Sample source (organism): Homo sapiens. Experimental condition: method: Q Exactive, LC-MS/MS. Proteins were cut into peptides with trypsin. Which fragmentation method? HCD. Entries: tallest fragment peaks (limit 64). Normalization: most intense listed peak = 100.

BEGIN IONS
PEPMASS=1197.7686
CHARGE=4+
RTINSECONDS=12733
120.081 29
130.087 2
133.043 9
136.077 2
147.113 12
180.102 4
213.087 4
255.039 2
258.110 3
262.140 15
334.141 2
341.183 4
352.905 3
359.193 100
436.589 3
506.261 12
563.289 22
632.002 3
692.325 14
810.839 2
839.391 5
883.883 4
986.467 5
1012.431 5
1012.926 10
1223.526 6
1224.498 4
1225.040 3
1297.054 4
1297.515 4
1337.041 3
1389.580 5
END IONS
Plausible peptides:
1. LM(ox)SNLDSNRDNEVDFQEYC(cam)VFLSC(cam)IAMMC(cam)NEFFEGFPDK: probable
Modifications: oxidation on M2, carbamidomethylation on C19, carbamidomethylation on C24 and carbamidomethylation on C29 | Chemical formula: C206H303N51O69S6 | Theoretical neutral mass: 4787.0093 Da | Mass error: +7.5 ppm | Intensity explained: 91% | Bond coverage: 13 of 38 | Observed mass: 4787.045 Da
Peak labels: y1 = 147.113 | y2 = 262.140 | y3 = 359.193 | y3^2+ = 180.102 | y4 = 506.261 | y5 = 563.289 | y6 = 692.325 | y7 = 839.391 | y8 = 986.467 | y11 = 1389.580 | b15^2+ = 883.883 | b17^2+ = 1012.431 | b20^2+ = 1223.526 | b21^2+ = 1297.054 | y1-NH3 = 130.087 | y3-H2O = 341.183 | int(PD) = 213.087 | int(QE) = 258.110 | int(FEG) = 334.141 | F immonium = 120.081 | C(cam) immonium = 133.043 | Y immonium = 136.077 | b17^2+ iso1 = 1012.926